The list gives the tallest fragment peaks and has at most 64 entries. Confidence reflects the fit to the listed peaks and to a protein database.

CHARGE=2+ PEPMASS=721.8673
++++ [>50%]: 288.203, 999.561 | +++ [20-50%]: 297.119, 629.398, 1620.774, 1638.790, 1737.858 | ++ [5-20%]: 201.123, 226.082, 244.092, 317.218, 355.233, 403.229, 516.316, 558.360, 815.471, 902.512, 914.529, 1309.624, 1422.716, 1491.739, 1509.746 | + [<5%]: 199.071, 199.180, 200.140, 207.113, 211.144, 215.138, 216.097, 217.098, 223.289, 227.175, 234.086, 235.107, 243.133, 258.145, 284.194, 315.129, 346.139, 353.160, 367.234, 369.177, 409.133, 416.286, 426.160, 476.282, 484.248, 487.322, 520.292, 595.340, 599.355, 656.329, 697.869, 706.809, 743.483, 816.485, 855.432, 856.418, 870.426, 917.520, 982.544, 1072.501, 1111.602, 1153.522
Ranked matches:
  EANEPSWLLDLR	fairly high
Modifications: none; Calculated mass: 1441.7201 Da; Mass error: -0.1 ppm; Share of listed intensity explained: 50%; Bonds covered: 8 of 11; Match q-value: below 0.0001; Source protein: FeS assembly protein SufD (sufD, A0A0B6AN83); Location: 20-31; Taxon: Priestia megaterium
Peak labels: 288.203 y2; 403.229 y3; 516.316 y4; 629.398 y5; 815.471 y6; 902.512 y7; 999.561 y8; 315.129 b3; 982.544 y8-NH3; 297.119 b3-H2O; 426.160 b4-H2O; 216.097 int(NE-CO); 226.082 int(NE-H2O); 244.092 int(NE)
Another precursor seems to contribute: ILQMHANSREEISEVYAGDIAAAVGLK [z=4] - 227.175 b2; 317.218 y3; 355.233 b3; 416.286 y4; 487.322 y5; 558.360 y6; 914.529 y10; 1309.624 b11; 1422.716 b12; 1509.746 b13; 1638.790 b14; 1737.858 b15

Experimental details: The origin of the sample is Priestia megaterium NBRC 15308 = ATCC 14581. The sample: strain: NBRC 15308 (ATCC 14581). Proteins were subjected to digestion with trypsin. The spectra were recorded on Q Exactive.